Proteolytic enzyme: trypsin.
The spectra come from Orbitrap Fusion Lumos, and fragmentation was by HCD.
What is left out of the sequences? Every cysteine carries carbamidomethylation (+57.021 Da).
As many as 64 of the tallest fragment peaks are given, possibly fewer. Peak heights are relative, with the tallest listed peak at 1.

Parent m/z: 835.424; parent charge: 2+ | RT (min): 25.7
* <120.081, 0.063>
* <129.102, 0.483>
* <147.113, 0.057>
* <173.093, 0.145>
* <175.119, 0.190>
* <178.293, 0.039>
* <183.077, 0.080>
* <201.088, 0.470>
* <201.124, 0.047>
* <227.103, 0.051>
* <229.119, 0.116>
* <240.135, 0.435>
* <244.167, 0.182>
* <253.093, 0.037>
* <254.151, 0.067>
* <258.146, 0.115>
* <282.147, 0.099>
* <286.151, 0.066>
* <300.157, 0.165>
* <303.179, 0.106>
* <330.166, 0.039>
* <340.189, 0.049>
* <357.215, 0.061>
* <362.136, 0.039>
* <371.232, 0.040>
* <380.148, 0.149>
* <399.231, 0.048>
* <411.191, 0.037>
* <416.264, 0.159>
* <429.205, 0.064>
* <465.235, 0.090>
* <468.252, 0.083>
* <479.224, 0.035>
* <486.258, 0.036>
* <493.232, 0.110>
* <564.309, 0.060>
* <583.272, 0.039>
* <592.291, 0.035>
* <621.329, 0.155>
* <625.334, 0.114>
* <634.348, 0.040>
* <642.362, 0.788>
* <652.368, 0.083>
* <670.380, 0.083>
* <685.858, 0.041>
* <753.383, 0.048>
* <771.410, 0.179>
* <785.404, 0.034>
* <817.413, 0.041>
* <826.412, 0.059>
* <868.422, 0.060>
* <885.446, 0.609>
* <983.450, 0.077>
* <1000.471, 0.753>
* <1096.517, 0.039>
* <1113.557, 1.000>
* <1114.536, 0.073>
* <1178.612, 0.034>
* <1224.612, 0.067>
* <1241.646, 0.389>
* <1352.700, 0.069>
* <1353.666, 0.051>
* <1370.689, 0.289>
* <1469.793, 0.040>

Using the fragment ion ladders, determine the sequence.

Precursor m/z = 835.424, charge = 2+, neutral mass = 1668.833 Da.

y ions: C-terminus first, starting mass water plus a proton (19.018):
y1 175.119: +156.101 = R
y2 303.179: +128.060 = Q
y3 416.264: +113.085 = L/I
y5 642.362: +226.098 = a gap that may be E + P (this step gives no order)
y6 771.410: +129.048 = E
y7 885.446: +114.036 = N
y8 1000.471: +115.025 = D
y9 1113.557: +113.086 = L/I
y10 1241.646: +128.089 = K
y11 1370.689: +129.043 = E
Between the last y ion and the whole peptide (MH+): 299.15 = a gap that may be L/I + W (this step gives no order)

b series | from N-terminus | start H+ (1.007):
b2 201.088: +200.081 = a gap that may be A + E (this step gives no order)
b3 300.157: +99.069 = V
b4 429.205: +129.048 = E
b6 670.380: +241.175 = a gap that may be K + L/I (this step gives no order)
b7 785.404: +115.024 = D

What the steps support is {200.081}VEKLDNE{226.098}LQR; they leave the rest open. Mass does not tell L from I, so L stands for either.

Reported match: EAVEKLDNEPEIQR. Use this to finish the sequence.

- EA: calculated 200.080, observed 200.081
- PE: calculated 226.095, observed 226.098
Its calculated mass is 1668.832 Da, and the precursor gives 1668.833.

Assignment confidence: 0.99
Labelled peaks:
173.093 → a2
175.119 → y1
183.077 → b2-18
201.088 → b2
201.124 → VE-28 internal
227.103 → EP internal
229.119 → VE internal
240.135 → EK-18 internal
258.146 → EK internal
282.147 → b3-18
286.151 → y2-17
300.157 → b3
303.179 → y2
340.189 → PEI internal
357.215 → VEK internal
371.232 → EKL internal
399.231 → y3-17
411.191 → b4-18
416.264 → y3
429.205 → b4
486.258 → EKLD internal
621.329 → y10^2+
625.334 → y5-17
642.362 → y5
652.368 → b6-18
670.380 → b6
685.858 → y11^2+
753.383 → y6-18
771.410 → y6
785.404 → b7
826.412 → parent-18^2+
868.422 → y7-17
885.446 → y7
983.450 → y8-17
1000.471 → y8
1096.517 → y9-17
1113.557 → y9
1224.612 → y10-17
1241.646 → y10
1352.700 → y11-18
1353.666 → y11-17
1370.689 → y11